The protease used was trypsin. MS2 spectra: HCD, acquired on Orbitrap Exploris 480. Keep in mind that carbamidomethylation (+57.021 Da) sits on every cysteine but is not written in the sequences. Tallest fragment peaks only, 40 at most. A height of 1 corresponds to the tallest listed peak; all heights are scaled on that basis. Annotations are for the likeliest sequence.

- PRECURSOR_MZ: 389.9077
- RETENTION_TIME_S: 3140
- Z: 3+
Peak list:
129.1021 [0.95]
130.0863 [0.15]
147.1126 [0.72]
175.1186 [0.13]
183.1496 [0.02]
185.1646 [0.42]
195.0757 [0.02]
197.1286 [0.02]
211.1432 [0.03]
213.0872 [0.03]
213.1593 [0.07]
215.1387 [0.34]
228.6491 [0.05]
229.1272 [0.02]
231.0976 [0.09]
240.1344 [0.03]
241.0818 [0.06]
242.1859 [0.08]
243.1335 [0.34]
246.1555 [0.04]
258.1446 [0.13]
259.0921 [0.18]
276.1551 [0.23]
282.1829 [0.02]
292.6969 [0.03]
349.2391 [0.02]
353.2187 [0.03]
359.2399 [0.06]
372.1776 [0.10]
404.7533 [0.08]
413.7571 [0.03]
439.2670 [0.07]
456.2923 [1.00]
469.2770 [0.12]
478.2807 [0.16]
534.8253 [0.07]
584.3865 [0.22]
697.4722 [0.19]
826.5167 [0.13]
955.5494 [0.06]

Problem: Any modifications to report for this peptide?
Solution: No modification to report.

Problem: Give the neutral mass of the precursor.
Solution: 1166.701 Da [(m/z − 1.00728) × 3].

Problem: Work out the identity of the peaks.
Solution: [(456.2923, "y4"), (185.1646, "a2"), (243.1335, "int. IE"), (215.1387, "int. IE-CO"), (584.3865, "y5"), (697.4722, "y6"), (259.0921, "int. EE"), (478.2807, "y8^2"), (826.5167, "y7"), (175.1186, "y1"), (469.2770, "y8-H2O^2"), (372.1776, "int. IEE"), (231.0976, "int. EE-CO"), (404.7533, "y7-H2O^2"), (242.1859, "int. LK"), (534.8253, "y9^2"), (213.1593, "b2"), (439.2670, "y4-NH3"), (955.5494, "y8"), (241.0818, "int. EE-H2O"), (359.2399, "y3"), (228.6491, "y4^2"), (246.1555, "y2"), (292.6969, "y5^2"), (413.7571, "y7^2"), (211.1432, "int. PL"), (282.1829, "int. PLA"), (229.1272, "y2-NH3"), (183.1496, "int. PL-CO"), (349.2391, "y6^2")]

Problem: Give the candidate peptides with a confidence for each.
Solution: {"VIEELKPLAR": "almost certain, 99%"}

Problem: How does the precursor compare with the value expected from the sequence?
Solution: Since the calculated m/z is 389.9080, the error works out to -0.9 ppm.

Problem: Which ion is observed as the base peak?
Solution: m/z 456.2923: y4, the last 4 residues (PLAR), charge 1+.